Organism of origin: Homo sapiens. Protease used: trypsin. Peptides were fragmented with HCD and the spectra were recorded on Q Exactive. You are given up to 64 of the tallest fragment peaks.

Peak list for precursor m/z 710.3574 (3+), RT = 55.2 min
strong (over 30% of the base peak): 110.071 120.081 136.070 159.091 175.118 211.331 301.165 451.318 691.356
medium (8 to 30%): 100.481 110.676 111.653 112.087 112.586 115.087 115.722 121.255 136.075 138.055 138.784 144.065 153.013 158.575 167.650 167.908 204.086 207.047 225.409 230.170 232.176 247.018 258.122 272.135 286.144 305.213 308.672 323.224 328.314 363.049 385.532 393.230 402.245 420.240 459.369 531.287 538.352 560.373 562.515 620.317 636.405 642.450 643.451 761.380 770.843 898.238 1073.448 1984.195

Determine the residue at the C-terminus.
Arginine, i.e. R.

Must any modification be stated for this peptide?
Modified: yes (a TMTpro tag on the N-terminus).

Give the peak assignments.
y1+ (175.118) | y3+ (402.245) | y4+ (531.287) | y6+ (761.380) | b1+ (420.240) | b3+ (620.317) | b4+ (691.356) | y2-NH3+ (272.135) | immonium R-NH3 (112.087) | immonium F (120.081) | immonium W (159.091) | whole tag (305.213)

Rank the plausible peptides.
(tmtpro)-DAEAWFTSRTEELNR
Chance of being right: 99%

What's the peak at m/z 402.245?
Ion: y3+. m/z: 402.245. Corresponds to the last 3 residues (LNR), charge 1+.